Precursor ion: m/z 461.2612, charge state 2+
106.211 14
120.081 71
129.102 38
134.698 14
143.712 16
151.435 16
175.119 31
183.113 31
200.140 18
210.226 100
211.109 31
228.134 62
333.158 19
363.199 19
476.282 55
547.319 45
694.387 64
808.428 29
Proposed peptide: INFAISTR
Probability correct: 99%
Theoretical neutral mass: 920.5080 Da; Error: -0.1 ppm; Explained intensity: 66%; Backbone bonds with an ion: 6 of 7; Protein: Glyoxalase/bleomycin resistance/dioxygenase family protein (H16_A2179, Q0K9P5); Position in protein: 45-52; Species: Cupriavidus necator; Precursor neutral mass: 920.508 Da
Peak labels:
120.081 imm. F
175.119 y1
200.140 a2
211.109 b2-NH3
228.134 b2
333.158 NFA internal
363.199 y3
476.282 y4
547.319 y5
694.387 y6
808.428 y7

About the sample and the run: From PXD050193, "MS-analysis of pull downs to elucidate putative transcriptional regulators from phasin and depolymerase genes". Organism: Cupriavidus necator H16. Recorded for this sample: strain: Re2058/pCB113 (derived from H16); material: promoter pull-down eluate from crude protein extract; medium: mineral salts medium with canola oil and urea; treatment: promoter DNA pull-down. Peptides were produced with trypsin as the protease. Acquisition instrument: Q Exactive HF. These are deconvoluted peaks, so an ion of higher charge, the precursor included, can appear at its 1+ m/z.